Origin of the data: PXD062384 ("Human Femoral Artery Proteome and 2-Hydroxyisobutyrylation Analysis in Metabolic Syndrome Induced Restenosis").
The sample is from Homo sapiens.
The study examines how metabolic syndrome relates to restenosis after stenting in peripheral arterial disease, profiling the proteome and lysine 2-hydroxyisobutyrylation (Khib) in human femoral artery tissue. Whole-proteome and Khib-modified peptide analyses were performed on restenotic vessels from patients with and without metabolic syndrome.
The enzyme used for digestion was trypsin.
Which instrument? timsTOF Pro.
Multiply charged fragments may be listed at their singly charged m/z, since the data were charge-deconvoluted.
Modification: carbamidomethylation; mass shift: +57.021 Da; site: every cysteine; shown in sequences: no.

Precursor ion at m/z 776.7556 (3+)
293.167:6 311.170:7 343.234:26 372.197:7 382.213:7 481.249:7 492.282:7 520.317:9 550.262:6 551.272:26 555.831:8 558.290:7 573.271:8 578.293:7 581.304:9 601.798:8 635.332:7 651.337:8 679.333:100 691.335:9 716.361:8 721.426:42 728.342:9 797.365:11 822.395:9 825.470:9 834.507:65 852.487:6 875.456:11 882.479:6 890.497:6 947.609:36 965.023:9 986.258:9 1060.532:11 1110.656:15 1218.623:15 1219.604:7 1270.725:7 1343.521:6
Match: HVQWQPVGGATGYILSYKPVK
Reliability: 99%
Lower-ranked matches: -
Formula: C110H166N28O28 | Calculated monoisotopic mass: 2327.2426 Da | Precursor error: +1.0 ppm | From protein: Collagen alpha-1(XII) chain (COL12A1, Q99715) | Protein positions: 1491-1511 | Organism: Homo sapiens | Order taken from the database: H1-W4, P6-V7, G8-A10, S16-K18, P19-K21
Fragment ions: 343.234: y3, 721.426: y6, 834.507: y7, 947.609: y8, 1110.656: y9, 555.831: y9++, 825.470: y16++, 551.272: b4, 679.333: b5, 875.456: b7, 1060.532: b10, 581.304: b11++, 1218.623: b12, 691.335: b13++, 651.337: a5, 311.170: int(PVGG), 492.282: int(LSYK)